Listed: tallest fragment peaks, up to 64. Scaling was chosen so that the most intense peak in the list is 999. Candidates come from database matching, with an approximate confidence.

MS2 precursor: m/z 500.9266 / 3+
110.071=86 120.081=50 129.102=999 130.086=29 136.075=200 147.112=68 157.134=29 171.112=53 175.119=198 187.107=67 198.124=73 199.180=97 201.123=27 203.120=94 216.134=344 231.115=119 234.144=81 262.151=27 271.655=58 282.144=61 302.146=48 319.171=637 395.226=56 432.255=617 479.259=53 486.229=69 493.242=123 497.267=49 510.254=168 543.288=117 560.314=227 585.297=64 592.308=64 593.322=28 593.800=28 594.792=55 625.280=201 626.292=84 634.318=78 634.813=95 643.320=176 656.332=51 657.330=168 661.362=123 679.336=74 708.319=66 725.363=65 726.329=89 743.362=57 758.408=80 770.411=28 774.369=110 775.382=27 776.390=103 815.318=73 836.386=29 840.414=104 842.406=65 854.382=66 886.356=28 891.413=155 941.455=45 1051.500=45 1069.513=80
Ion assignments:
y1 +R	175.12
y2 +S	262.15
y3 +G	319.17
y4 +L	432.26
y5 +Q	560.31
y6 +T	661.36
y7 +D	776.39
y8 +D	891.41
y11(2+) +PSI	594.79
y12(2+) +P	643.32
b2 +SK	216.13
b5 +PPS	497.27
b8 +IDD	840.41
b9 +T	941.46
b10 +Q	1069.51
y3-17	302.15
y5-17	543.29
y5-18(2+)	271.66
y12-18(2+)	634.32
y12-17(2+)	634.81
b2-18	198.12
b5-18	479.26
b6-17	593.32
b10-18	1051.50
internal LG	171.11
internal SI	201.12
internal PPS	282.14
internal PPSI	395.23
internal PPSID	510.25
internal PPSIDD	625.28
Peptide candidates:
#1 SKPPSIDDTQLGSR (98%)
Modifications: none; Chemical formula: C62H105N19O24; Calculated monoisotopic mass: 1499.7580 Da; Mass error: -0.0 ppm; Taxon: Nasonia vitripennis; Precursor neutral mass: 1499.758 Da; Residues whose order the peaks leave open: S1-K2, P4-S5

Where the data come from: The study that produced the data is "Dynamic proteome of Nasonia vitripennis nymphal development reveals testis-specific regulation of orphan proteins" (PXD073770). This one is from Nasonia vitripennis. enzyme=trypsin. These spectra were measured on Q Exactive HF.